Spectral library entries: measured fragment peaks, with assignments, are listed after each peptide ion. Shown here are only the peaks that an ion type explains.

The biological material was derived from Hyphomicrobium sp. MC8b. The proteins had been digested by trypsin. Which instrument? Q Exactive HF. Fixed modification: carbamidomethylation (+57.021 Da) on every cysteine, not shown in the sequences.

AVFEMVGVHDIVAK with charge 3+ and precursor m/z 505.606
110.072 | 133 immonium H
120.081 | 1000 immonium F
129.102 | 156 y1-18
130.087 | 127 y1-17
143.118 | 912 a2
147.113 | 100 y1
171.113 | 159 b2
200.139 | 22 y2-18
201.124 | 20 y2-17
203.121 | 135 int MV-28
218.150 | 111 y2
229.117 | 24 int DI
231.115 | 21 int MV
233.095 | 61 int EM-28
249.123 | 416 int FE-28
253.093 | 158 int HD
261.090 | 61 int EM
277.118 | 389 int FE
288.139 | 42 int MVG
294.154 | 19 int GVH
317.217 | 28 y3
328.184 | 21 int DIV
341.697 | 57 y6(2+)
352.161 | 26 int VHD
366.179 | 119 int HDI
408.158 | 27 int FEM
409.184 | 212 int GVHD
419.743 | 26 y8(2+)
430.300 | 58 y4
465.245 | 105 int VHDI
469.275 | 18 y9(2+)
545.331 | 62 y5
682.390 | 107 y6
838.478 | 169 y8
937.540 | 31 y9
1068.573 | 22 y10
Conf.: secure, 99%

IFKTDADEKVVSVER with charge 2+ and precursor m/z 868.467
120.081 | 270 immonium F
175.119 | 315 y1
233.165 | 335 a2
261.158 | 85 b2
276.171 | 259 int FK
490.264 | 247 y4
589.328 | 314 y5
674.336 | 89 y12(2+)
688.398 | 291 y6
738.388 | 403 y13(2+)
811.919 | 238 y14(2+)
816.496 | 252 y7
945.532 | 505 y8
1060.563 | 287 y9
1131.604 | 526 y10
1246.626 | 604 y11
1329.654 | 109 y12-18
1347.668 | 1000 y12
1475.753 | 262 y13
Conf.: secure, 99%

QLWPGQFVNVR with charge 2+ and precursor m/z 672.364
101.071 | 64 a1
112.087 | 18 immonium R-17
120.081 | 130 immonium F
155.081 | 49 int PG
159.092 | 604 immonium W
175.119 | 175 y1
214.120 | 20 int VN
214.155 | 428 a2
224.139 | 283 b2-18
225.123 | 17 b2-17
242.150 | 248 b2
274.189 | 18 y2
283.139 | 134 int PGQ
388.230 | 56 y3
411.202 | 64 b3-17
428.229 | 117 b3
430.209 | 46 int PGQF
450.241 | 16 y8-17(2+)
458.753 | 27 y8(2+)
487.298 | 69 y4
529.281 | 20 int PGQFV
634.369 | 128 y5
745.406 | 22 y6-17
762.425 | 53 y6
819.445 | 203 y7
899.468 | 68 y8-17
916.500 | 1000 y8
1085.553 | 28 y9-17
1102.576 | 198 y9
Conf.: secure, 99%